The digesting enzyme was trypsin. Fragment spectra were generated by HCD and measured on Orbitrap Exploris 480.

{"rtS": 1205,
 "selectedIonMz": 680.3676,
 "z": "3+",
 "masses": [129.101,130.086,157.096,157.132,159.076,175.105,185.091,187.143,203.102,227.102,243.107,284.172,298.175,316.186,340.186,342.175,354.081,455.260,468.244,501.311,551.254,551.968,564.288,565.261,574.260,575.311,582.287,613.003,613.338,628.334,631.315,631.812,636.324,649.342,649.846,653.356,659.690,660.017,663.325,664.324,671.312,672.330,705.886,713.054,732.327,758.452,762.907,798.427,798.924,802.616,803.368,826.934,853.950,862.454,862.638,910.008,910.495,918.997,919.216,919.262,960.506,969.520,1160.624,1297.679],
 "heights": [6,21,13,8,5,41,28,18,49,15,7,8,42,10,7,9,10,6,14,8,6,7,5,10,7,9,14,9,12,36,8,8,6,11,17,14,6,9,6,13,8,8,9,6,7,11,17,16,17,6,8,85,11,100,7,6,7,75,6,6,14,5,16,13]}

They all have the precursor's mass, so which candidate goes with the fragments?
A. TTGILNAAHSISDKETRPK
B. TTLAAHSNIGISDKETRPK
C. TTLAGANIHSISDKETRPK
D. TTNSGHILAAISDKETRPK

C (TTLAGANIHSISDKETRPK).

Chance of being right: 99%
Peak assignments:
862.454 y16^2
826.934 y15^2
918.997 y17^2
203.102 b2
298.175 b3-18
175.105 a2
185.091 b2-18
130.086 y1-17
649.846 y11^2 isotope
798.924 y14^2 isotope
762.907 y13^2
798.427 y14^2
1160.624 y10
960.506 y8
1297.679 y11
613.338 y17^3 isotope
649.342 y11^2
758.452 y6
316.186 b3
613.003 y17^3
705.886 y12^2
501.311 y4
243.107 GAN internal
129.101 y1-18
969.520 y18^2